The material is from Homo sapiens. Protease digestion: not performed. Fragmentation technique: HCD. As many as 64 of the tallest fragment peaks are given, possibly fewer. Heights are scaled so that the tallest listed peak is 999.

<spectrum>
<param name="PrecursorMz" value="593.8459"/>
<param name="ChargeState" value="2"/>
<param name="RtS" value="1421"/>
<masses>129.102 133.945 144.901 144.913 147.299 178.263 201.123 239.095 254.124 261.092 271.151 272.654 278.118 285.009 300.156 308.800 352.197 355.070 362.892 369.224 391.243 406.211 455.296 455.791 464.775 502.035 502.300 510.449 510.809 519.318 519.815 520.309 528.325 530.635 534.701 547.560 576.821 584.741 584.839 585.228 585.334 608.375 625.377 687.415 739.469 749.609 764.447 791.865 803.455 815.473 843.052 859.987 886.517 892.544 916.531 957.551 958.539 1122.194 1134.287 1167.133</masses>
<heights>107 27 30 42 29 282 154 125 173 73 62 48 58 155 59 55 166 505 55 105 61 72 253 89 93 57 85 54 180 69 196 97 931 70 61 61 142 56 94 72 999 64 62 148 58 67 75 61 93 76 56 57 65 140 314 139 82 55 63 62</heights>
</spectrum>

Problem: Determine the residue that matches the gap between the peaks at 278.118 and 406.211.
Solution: The distance between the peaks is 128.093, which fits the residue mass of lysine (K), 128.095.

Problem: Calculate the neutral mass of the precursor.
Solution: 1185.677 Da, i.e. (m/z − 1.00728) × 2.

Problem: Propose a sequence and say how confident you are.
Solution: {"NRLLQRKQM": "99%"}

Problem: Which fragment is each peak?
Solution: 278.118 -> y2, 406.211 -> y3, 803.455 -> y6, 916.531 -> y7, 271.151 -> b2, 625.377 -> b5, 391.243 -> b6++, 455.296 -> b7++, 519.318 -> b8++, 261.092 -> y2-NH3, 254.124 -> b2-NH3, 764.447 -> b6-NH3, 892.544 -> b7-NH3, 510.809 -> b8-NH3++, 584.839 -> precursor-H2O++, 585.334 -> precursor-NH3++

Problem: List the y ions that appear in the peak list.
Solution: y2, y3, y6 and y7.

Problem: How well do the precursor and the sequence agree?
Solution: Theory gives m/z 593.8455; the error is then +0.7 ppm.

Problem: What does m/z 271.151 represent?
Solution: m/z: 271.151 | Ion: b2 | Description: the first 2 residues (NR), charge 1+

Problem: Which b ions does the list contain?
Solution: b2, b5, b6, b7 and b8.